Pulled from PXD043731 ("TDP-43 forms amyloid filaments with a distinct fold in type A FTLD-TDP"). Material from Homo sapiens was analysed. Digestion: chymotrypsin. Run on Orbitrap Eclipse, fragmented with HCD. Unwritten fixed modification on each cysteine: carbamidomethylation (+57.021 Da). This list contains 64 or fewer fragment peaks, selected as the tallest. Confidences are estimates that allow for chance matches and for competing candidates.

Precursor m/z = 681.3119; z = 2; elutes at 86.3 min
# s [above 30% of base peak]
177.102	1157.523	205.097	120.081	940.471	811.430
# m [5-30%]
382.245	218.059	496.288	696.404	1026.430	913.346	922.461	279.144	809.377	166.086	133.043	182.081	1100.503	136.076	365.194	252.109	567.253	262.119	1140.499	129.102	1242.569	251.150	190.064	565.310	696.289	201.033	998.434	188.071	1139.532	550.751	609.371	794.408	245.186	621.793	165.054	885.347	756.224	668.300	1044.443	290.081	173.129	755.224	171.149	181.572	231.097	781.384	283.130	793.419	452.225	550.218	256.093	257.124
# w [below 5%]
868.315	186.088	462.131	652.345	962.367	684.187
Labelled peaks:
y2 245.186
y3 382.245
y4 496.288
y5 609.371
y6 696.404
y7 811.430
y8 940.471
y9 1100.503
y9²⁺ 550.751
y10 1157.523
b2 205.097
b3 262.119
y7-H2O 793.419
y7-NH3 794.408
y8-H2O 922.461
y10-NH3 1140.499
b9-H2O 962.367
b10-H2O²⁺ 550.218
a2 177.102
internal-GC-CO 190.064
internal-GC 218.059
internal-HL 251.150
internal-NH 252.109
internal-CE 290.081
internal-LNH 365.194
internal-SLNH 452.225
internal-GCED 462.131
imm. F 120.081
imm. C(cam) 133.043
Likeliest peptide: GFGCEDSLNHLL (prob. 0.99)
Modifications: only the fixed ones
Elemental formula: C58H88N16O20S
Calculated monoisotopic mass: 1360.6082 Da
Precursor mass error: +0.8 ppm
Bond coverage: 9 of 11
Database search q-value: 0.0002
Protein: Splicing factor 3B subunit 1 (SF3B1, O75533)
Residues: 1201-1212
Order not shown by the fragments: G1-F2